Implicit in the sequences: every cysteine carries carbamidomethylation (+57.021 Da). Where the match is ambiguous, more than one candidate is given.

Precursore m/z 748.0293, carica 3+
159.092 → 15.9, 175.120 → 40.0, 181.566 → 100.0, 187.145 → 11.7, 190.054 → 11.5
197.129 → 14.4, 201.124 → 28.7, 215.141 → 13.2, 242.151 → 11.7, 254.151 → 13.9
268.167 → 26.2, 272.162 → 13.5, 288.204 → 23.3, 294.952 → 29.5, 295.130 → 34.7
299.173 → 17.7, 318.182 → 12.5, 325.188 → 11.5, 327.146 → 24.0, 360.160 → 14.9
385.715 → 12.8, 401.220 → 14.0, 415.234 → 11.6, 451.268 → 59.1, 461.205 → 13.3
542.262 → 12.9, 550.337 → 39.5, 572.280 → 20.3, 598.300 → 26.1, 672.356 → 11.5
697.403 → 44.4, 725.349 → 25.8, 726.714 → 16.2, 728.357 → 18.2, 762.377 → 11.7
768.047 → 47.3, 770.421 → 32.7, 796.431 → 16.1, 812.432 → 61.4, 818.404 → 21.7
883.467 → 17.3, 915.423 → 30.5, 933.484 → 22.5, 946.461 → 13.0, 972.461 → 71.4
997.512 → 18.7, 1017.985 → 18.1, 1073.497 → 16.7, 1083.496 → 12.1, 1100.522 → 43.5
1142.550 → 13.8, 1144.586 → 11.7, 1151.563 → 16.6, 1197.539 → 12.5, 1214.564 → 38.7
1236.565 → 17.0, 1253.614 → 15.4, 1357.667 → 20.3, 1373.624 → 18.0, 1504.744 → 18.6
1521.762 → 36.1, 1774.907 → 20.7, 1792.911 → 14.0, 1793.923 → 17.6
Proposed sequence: WSAINVEDINQCDFVYLR [near certain, 99%]
Mods: only the fixed ones | Chemical formula: C100H148N26O31S | Monoisotopic mass: 2241.0525 Da | Error: +6.1 ppm | From protein: Cell division control protein 10 (CDC10, P25342) | Position in protein: 255-272 | Organism: Saccharomyces cerevisiae | Measured neutral mass: 2241.066 Da
Annotation:
ion	m/z
imm. W	159.092
y1	175.120
int(SAI-H2O)	254.151
int(SAI)	272.162
y2	288.204
int(AIN)	299.173
b3-H2O	327.146
y3	451.268
y4	550.337
b5	572.280
y5	697.403
y6	812.432
b8	915.423
y7	972.461
y8-NH3	1083.496
y8	1100.522
b10	1142.550
y9-NH3	1197.539
y9	1214.564

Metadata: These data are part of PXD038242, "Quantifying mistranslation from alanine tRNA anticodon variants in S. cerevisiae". Sample species: Saccharomyces cerevisiae. The sample: material: cells; medium: medium lacking leucine and uracil. Peptides were generated by digestion with trypsin. Acquisition: HCD on Orbitrap Eclipse.